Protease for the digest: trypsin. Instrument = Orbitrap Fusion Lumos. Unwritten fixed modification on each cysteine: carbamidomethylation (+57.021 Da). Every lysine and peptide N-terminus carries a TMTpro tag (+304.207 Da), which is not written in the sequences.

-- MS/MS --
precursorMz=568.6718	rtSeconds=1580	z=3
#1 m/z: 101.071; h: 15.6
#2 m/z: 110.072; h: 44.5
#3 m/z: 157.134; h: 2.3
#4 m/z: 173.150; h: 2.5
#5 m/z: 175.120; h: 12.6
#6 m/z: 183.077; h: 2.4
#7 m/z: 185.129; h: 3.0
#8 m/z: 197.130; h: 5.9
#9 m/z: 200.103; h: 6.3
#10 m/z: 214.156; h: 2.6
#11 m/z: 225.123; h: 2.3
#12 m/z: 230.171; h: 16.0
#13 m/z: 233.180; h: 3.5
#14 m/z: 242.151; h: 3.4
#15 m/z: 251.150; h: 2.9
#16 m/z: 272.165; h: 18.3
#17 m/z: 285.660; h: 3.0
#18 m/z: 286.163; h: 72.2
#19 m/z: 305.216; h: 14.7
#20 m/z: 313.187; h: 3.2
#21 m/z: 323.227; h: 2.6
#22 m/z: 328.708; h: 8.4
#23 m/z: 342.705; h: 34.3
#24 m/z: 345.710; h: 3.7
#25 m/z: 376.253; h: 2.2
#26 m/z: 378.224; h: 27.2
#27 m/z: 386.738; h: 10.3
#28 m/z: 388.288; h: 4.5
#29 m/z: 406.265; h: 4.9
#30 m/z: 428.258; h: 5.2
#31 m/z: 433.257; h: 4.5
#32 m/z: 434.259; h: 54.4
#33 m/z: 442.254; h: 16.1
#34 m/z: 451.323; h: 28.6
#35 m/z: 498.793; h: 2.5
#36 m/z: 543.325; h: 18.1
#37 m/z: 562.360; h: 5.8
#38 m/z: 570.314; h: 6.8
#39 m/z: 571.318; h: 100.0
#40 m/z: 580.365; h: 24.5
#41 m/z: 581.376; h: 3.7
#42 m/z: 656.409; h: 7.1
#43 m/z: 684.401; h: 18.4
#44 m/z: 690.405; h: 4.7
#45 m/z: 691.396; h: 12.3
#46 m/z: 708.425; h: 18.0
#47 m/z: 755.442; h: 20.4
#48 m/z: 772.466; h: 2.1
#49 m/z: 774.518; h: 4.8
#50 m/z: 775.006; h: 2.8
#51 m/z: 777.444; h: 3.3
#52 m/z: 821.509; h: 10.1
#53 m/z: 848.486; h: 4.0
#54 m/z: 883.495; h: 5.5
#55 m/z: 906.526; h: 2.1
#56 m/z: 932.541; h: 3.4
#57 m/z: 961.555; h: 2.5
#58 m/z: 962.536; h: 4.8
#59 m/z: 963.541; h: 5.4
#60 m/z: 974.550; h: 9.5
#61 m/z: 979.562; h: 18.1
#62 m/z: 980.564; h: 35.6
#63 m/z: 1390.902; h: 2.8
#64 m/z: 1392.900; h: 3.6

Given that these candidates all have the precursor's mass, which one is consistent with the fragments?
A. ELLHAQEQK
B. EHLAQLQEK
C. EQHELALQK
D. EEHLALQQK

Answer: B (EHLAQLQEK). Matching b and y ions: 4 for A, 14 for B, 2 for C and 2 for D.

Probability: 0.99
Peak annotations:
ion	m/z
y1 +K	451.323
y2 +E	580.365
y3 +Q	708.425
y4 +L	821.509
b1 +E	434.259
b2 +H	571.318
b2++	286.163
b3 +L	684.401
b3++	342.705
b4 +A	755.442
b4++	378.224
b5 +Q	883.495
b5++	442.254
b6++ +L	498.793
y2-H2O	562.360
y3-NH3	691.396
y3-H2O++	345.710
y5-NH3	932.541
b6-NH3	979.562
a1	406.265
a2	543.325
a3	656.409
int(LA-CO)	157.134
int(LA)	185.129
int(AQ)	200.103
int(QL-CO)	214.156
int(QL)	242.151
int(HL)	251.150
int(LAQ)	313.187
Q immonium	101.071
H immonium	110.072
intact tag	305.216